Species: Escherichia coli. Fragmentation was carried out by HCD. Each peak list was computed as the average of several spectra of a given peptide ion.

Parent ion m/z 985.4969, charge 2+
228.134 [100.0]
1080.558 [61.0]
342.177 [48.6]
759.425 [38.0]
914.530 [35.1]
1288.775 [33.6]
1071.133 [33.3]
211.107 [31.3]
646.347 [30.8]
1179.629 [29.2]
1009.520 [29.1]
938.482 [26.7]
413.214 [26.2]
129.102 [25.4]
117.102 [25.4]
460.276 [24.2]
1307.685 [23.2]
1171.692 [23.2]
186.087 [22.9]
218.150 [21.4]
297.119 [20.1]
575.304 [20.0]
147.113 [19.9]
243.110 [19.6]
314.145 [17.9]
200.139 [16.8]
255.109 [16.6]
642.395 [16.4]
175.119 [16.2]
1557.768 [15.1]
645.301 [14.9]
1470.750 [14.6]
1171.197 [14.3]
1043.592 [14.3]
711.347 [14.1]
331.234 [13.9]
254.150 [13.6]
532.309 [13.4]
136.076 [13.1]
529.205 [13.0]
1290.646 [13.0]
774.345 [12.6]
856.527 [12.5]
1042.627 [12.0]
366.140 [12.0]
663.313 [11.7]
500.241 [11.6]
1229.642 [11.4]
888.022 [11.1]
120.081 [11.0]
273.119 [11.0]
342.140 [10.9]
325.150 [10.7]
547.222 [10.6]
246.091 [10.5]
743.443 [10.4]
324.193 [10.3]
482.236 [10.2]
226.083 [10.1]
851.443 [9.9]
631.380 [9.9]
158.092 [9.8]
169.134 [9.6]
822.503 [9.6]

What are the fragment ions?
  147.113 y1 +K
  218.150 y2 +A
  331.234 y3 +I
  460.276 y4 +E
  575.304 y5 +D
  646.347 y6 +A
  759.425 y7 +L
  938.482 y8 +Y[+15.9949]
  1009.520 y9 +A
  1080.558 y10 +A
  1179.629 y11 +V
  1307.685 y12 +Q
  1470.750 y13 +Y
  1557.768 y14 +S
  228.134 b2 +VQ
  342.177 b3 +N
  413.214 b4 +A
  500.241 b5 +S
  663.313 b6 +Y
  129.102 y1-H2O
  1290.646 y12-NH3
  211.107 b2-NH3
  325.150 b3-NH3
  482.236 b5-H2O
  645.301 b6-H2O
  774.345 b7-NH3
  200.139 a2
  158.092 internal NA-CO
  186.087 internal NA
  243.110 internal QN
  255.109 internal NAS-H2O
  273.119 internal NAS
  314.145 internal QNA
  136.076 imm. Y

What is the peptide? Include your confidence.
VQNASYQVAAY[+15.9949]LADEIAK (near certain)

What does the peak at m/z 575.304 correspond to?
The peak at m/z 575.304 is y5: the last 5 residues (DEIAK), charge 1+.

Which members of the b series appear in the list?
b2, b3, b4, b5 and b6.

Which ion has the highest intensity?
The signal at m/z 228.134 is annotated b2: the first 2 residues (VQ), charge 1+.

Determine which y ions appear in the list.
y1, y2, y3, y4, y5, y6, y7, y8, y9, y10, y11, y12, y13 and y14.